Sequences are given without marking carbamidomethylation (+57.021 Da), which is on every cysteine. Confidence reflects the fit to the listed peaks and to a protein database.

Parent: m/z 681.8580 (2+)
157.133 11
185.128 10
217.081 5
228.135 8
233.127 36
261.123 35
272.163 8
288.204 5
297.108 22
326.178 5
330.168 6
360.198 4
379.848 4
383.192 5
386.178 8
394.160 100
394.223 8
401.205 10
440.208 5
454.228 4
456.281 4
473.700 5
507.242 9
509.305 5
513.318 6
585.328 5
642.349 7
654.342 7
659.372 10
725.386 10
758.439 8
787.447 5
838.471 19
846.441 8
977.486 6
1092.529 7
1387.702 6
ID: ALSEIAGLTLPYD
How sure: very high
Chemical formula: C62H99N13O21; Monoisotopic mass: 1361.7078 Da; Share of listed intensity explained: 68%; Source protein: NADH-ubiquinone oxidoreductase 75 kDa subunit, mitochondrial (Ndufs1, G3HDL7); Residues: 625-637; Species: Cricetulus griseus; Cleavage: one end was not made by the enzyme
Ion assignments:
157.133	a2
185.128	b2
217.081	internal SE
233.127	internal PY-CO
261.123	internal PY
272.163	b3
297.108	y2
330.168	internal LSE
383.192	b4-H2O
394.160	y3
401.205	b4
507.242	y4
585.328	b6
642.349	b7
838.471	b9-H2O

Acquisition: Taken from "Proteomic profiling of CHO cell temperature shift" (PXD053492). Sample: Cricetulus griseus. Recorded for this sample: strain: CHO-K1 (monoclonal antibody producing); material: cells; medium: SFM-II; treatment: temperature shift to 31 °C. Digestion was done with trypsin. The spectra come from Orbitrap Eclipse, and fragmentation was by HCD.